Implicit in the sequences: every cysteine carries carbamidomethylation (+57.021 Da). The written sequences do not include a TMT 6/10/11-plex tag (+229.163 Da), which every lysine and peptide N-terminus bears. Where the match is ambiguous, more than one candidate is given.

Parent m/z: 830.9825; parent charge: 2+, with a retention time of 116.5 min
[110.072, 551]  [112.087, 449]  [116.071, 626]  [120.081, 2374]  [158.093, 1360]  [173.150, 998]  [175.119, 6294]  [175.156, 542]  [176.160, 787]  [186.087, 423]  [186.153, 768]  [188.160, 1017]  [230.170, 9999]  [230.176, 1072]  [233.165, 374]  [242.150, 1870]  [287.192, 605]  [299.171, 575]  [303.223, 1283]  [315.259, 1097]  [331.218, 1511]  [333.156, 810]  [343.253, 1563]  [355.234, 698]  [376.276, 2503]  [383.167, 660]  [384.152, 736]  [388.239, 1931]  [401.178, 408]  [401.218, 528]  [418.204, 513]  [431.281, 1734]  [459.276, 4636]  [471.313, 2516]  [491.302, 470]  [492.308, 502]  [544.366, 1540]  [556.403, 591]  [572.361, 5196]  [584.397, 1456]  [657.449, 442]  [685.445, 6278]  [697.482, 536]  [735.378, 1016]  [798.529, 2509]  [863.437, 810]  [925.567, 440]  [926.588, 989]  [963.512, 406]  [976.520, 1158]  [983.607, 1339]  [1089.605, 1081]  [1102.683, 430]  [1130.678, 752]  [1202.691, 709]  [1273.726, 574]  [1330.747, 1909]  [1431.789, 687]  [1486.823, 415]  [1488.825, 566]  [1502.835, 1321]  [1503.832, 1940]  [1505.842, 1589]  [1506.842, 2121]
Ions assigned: 175.119 -> y1 +R | 418.204 -> y3 +QD | 735.378 -> y6 +GFI | 863.437 -> y7 +Q | 976.520 -> y8 +L | 1089.605 -> y9 +L | 1202.691 -> y10 +L | 1273.726 -> y11 +A | 1330.747 -> y12 +G | 331.218 -> b1 +T | 388.239 -> b2 +G | 459.276 -> b3 +A | 572.361 -> b4 +L | 685.445 -> b5 +L | 798.529 -> b6 +L | 926.588 -> b7 +Q | 983.607 -> b8 +G | 1130.678 -> b9 +F | 158.093 -> y1-NH3 | 401.178 -> y3-NH3 | 303.223 -> a1 | 431.281 -> a3 | 544.366 -> a4 | 657.449 -> a5 | 1102.683 -> a9 | 186.087 -> int. QG | 242.150 -> int. LQ | 299.171 -> int. LQG | 333.156 -> int. QGF | 355.234 -> int. LLQ | 112.087 -> R-NH3 immonium | 120.081 -> F immonium | 230.170 -> cleaved tag
ID: TGALLLQGFIQDR
Match probability: 0.99
Mods: only the fixed ones
Chemical formula: C72[13C]4H126N19[15N]O21
Theoretical neutral mass: 1659.9511 Da
Error: -0.4 ppm
Share of listed intensity explained: 68%
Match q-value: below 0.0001
From protein: Apoptosis regulator BAX (BAX, Q07812)
Taxon: Homo sapiens
Precursor neutral mass: 1659.950 Da
Residues the ladder does not order: Q11-D12
Another precursor seems to contribute: IQLINNMLDK, charge 2, m/z 830.50; its peaks: 376.276 -> y1 | 471.313 -> b2 | 491.302 -> y2 | 584.397 -> b3 | 697.482 -> b4 | 925.567 -> b6 | 963.512 -> y6

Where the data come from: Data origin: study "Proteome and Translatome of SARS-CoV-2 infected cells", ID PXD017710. The sample was taken from Homo sapiens. Cleaved with trypsin. Precursors were fragmented using HCD; instrument: Q Exactive HF.